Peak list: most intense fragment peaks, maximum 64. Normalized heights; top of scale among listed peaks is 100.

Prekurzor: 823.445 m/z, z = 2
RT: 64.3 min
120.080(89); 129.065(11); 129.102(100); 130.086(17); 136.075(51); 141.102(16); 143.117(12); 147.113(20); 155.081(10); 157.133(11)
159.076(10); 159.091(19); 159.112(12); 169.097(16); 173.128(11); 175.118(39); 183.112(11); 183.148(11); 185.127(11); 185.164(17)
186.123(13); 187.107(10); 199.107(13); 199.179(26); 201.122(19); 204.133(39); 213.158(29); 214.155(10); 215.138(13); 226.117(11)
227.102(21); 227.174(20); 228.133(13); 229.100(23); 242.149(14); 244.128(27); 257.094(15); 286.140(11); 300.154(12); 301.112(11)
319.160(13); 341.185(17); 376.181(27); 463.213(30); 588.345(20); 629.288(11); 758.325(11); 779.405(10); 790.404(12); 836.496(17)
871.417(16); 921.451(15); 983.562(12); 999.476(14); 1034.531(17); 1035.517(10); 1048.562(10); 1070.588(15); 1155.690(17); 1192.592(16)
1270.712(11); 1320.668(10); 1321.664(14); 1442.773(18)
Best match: VLLGASALMSDGSVLGR, good
Modifications: none | Calculated mass: 1644.8869 Da | Matched intensity: 16% | Cleavages seen: 8 of 16 | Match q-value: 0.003 | Protein: Translation initiation factor eIF2B subunit delta (PTTT1_LOCUS18643, A0A8J9S5E2) | Location: 207-223 | Order taken from the database: V1-L2, G4-A5, S6-A7, S10-D11, G12-G16
Labelled peaks:
y1+	175.118
y6+	588.345
y8+	790.404
y9+	921.451
y10+	1034.531
y12+	1192.592
y14+	1320.668
b2+	213.158
a2+	185.164
y14+ 13C	1321.664

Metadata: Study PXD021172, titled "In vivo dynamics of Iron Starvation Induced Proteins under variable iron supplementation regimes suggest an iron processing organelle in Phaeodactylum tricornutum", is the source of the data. The biological material was derived from Phaeodactylum tricornutum. The sample: material: cells. The digestion used trypsin. The instrument was Q Exactive Plus.